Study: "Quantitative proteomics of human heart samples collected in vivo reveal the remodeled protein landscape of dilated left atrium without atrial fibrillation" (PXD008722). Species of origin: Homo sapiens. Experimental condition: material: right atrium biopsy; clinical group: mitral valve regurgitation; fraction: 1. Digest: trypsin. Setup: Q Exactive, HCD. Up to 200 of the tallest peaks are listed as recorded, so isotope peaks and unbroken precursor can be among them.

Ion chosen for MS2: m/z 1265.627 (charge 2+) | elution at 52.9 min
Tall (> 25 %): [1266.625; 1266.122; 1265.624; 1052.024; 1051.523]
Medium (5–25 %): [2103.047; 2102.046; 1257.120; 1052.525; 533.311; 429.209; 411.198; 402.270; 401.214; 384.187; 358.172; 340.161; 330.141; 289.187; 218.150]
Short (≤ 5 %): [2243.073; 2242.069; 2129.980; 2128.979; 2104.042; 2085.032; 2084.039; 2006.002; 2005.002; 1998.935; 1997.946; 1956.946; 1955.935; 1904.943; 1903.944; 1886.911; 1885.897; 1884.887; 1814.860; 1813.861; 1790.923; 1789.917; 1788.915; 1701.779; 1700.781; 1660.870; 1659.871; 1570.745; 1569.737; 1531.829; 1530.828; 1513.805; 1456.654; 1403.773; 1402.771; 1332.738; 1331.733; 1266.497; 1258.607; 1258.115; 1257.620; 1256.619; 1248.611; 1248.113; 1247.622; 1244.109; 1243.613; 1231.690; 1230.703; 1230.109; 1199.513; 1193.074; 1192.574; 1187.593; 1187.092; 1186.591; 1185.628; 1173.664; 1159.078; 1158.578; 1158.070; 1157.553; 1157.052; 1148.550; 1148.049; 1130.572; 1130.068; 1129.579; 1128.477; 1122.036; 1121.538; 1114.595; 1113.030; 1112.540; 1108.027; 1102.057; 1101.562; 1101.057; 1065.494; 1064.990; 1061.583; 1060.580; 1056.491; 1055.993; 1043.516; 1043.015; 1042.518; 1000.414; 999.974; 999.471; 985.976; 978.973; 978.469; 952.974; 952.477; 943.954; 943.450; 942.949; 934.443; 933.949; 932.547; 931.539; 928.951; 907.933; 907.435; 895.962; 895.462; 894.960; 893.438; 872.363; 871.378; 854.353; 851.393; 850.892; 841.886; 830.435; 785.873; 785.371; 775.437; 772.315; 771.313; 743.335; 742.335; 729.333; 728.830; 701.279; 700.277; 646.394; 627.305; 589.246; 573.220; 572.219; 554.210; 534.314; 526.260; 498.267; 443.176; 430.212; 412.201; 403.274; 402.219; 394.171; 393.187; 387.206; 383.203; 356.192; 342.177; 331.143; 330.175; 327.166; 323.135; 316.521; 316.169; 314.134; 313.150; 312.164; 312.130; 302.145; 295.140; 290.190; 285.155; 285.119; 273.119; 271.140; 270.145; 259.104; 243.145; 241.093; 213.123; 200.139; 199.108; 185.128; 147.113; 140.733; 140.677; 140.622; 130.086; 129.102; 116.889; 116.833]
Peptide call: ASGGGVPTDEEQATGLEREIMLAAK (prob. 0.99)
Mods: none
Molecular formula: C105H176N30O40S
Monoisotopic mass: 2529.2381 Da
Share of listed intensity explained: 83%
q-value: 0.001
Protein: Cytochrome c oxidase subunit 5B, mitochondrial (COX5B, P10606)
Protein positions: 32-56
Protein's organism: Homo sapiens
Neutral mass: 2529.239 Da
Explained peaks:
147.11 → y(1)
218.15 → y(2)
289.19 → y(3)
402.27 → y(4)
533.31 → y(5)
646.39 → y(6)
775.44 → y(7)
931.54 → y(8)
1060.58 → y(9)
1173.66 → y(10)
1331.73 → y(12)
1402.77 → y(13)
1530.83 → y(14)
1659.87 → y(15)
830.44 → y(15) 2+
1788.92 → y(16)
894.96 → y(16) 2+
1903.94 → y(17)
952.48 → y(17) 2+
2005.00 → y(18)
2102.05 → y(19)
1051.52 → y(19) 2+
1101.06 → y(20) 2+
1158.07 → y(22) 2+
1186.59 → y(23) 2+
1230.11 → y(24) 2+
273.12 → b(4)
330.14 → b(5)
429.21 → b(6)
526.26 → b(7)
627.31 → b(8)
742.34 → b(9)
871.38 → b(10)
1000.41 → b(11)
1128.48 → b(12)
1199.51 → b(13)
1997.95 → b(20)
999.47 → b(20) 2+
2128.98 → b(21)
1064.99 → b(21) 2+
2242.07 → b(22)
1121.54 → b(22) 2+
1157.05 → b(23) 2+
1192.57 → b(24) 2+
129.10 → y(1)-H2O
130.09 → y(1)-NH3
200.14 → y(2)-H2O
1513.81 → y(14)-NH3
2084.04 → y(19)-H2O
1042.52 → y(19)-H2O 2+
1043.02 → y(19)-NH3 2+
312.13 → b(5)-H2O
411.20 → b(6)-H2O
1055.99 → b(21)-H2O 2+
1112.54 → b(22)-H2O 2+
1148.05 → b(23)-H2O 2+
302.15 → a(5)
401.21 → a(6)
498.27 → a(7)
1256.62 → prec-H2O 2+
1265.62 → prec 2+
185.13 → internal LA
199.11 → internal PT
259.10 → internal SGGG
271.14 → internal GGGV
314.13 → internal PTD
316.17 → internal MLA
358.17 → internal QATG
387.21 → internal MLAA
443.18 → internal PTDE
572.22 → internal PTDEE
700.28 → internal PTDEEQ
290.19 → y(3) 13C
331.14 → b(5) 13C
402.22 → a(6) 13C
403.27 → y(4) 13C
412.20 → b(6)-H2O 13C
430.21 → b(6) 13C
534.31 → y(5) 13C
573.22 → internal PTDEE 13C
701.28 → internal PTDEEQ 13C
743.34 → b(9) 13C
895.46 → y(16) 2+ 13C
895.96 → y(16) 2+ 13C2
932.55 → y(8) 13C
952.97 → y(17) 2+ 13C
999.97 → b(20) 2+ 13C
1043.52 → y(19)-NH3 2+ 13C
1052.02 → y(19) 2+ 13C
1052.53 → y(19) 2+ 13C2
1056.49 → b(21)-H2O 2+ 13C
1061.58 → y(9) 13C
1065.49 → b(21) 2+ 13C
1101.56 → y(20) 2+ 13C
1102.06 → y(20) 2+ 13C2
1122.04 → b(22) 2+ 13C
1148.55 → b(23)-H2O 2+ 13C
1157.55 → b(23) 2+ 13C
1158.58 → y(22) 2+ 13C
1159.08 → y(22) 2+ 13C2
1187.09 → y(23) 2+ 13C
1187.59 → y(23) 2+ 13C2
1193.07 → b(24) 2+ 13C
1257.12 → prec-H2O 2+ 13C
1257.62 → prec-H2O 2+ 13C2
1258.12 → prec-H2O 2+ 13C3
1266.12 → prec 2+ 13C
1266.63 → prec 2+ 13C2
1332.74 → y(12) 13C
1403.77 → y(13) 13C
1531.83 → y(14) 13C
1660.87 → y(15) 13C
1789.92 → y(16) 13C
1790.92 → y(16) 13C2
1904.94 → y(17) 13C
1998.94 → b(20) 13C
2006.00 → y(18) 13C
2085.03 → y(19)-H2O 13C
2103.05 → y(19) 13C
2104.04 → y(19) 13C2
2129.98 → b(21) 13C
2243.07 → b(22) 13C